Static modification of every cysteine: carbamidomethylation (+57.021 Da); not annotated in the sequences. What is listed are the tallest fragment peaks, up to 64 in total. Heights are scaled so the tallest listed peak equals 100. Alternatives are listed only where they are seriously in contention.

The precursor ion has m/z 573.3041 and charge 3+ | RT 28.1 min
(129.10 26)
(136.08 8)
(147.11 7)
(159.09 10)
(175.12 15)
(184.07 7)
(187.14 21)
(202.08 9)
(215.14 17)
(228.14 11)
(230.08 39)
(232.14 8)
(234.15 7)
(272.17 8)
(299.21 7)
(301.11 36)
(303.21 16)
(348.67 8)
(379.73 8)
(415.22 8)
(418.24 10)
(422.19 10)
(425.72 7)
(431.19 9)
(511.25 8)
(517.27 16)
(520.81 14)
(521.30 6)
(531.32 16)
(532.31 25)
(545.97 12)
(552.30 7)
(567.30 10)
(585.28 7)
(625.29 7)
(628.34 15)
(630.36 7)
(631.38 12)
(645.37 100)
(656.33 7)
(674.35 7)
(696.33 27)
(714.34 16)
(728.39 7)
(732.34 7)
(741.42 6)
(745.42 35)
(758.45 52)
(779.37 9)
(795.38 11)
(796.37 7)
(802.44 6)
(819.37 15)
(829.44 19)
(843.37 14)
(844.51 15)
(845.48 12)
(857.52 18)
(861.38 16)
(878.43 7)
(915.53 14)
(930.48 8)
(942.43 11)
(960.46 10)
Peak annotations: y5 = 645.37, y6 = 758.45, b7-18 = 696.33, y1-18 = 129.10, y7 = 857.52, b8 = 861.38, y2 = 303.21, y4 = 531.32, b7 = 714.34, y5-17 = 628.34, b8-18 = 843.37, b9-18 = 942.43, int IN = 228.14, b8-18^2+ = 422.19, prec-18^3+ = 567.30, y3 = 418.24, b8^2+ = 431.19, y6^2+ = 379.73, b5-18 = 511.25, b7-18^2+ = 348.67, b6-18 = 625.29, y1 = 147.11, y6-17 = 741.42
Proposed peptide: EGDKVNAM[Oxidation]VINIDRK
Posterior probability: 0.99
PTMs: oxidation on M8
Calculated monoisotopic mass: 1716.8829 Da
Mass error: +4.4 ppm
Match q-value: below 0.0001
Neutral mass: 1716.890 Da
Order not fixed by the main ion series: E1-A7

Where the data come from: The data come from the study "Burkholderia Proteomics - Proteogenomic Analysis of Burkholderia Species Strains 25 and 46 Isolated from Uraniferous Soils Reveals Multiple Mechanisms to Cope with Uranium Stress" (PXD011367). The biological source of the sample is Burkholderia sp. H5.7(2011). Recorded for this sample: strain: SRS-46; genome: SAMN08567954; material: cells; treatment: uranyl nitrate; dose: 1000 µM uranium; time: 1 day; medium: 4 M medium with 0.04% yeast extract. Proteins were proteolysed with trypsin. The measurements were made on Q Exactive.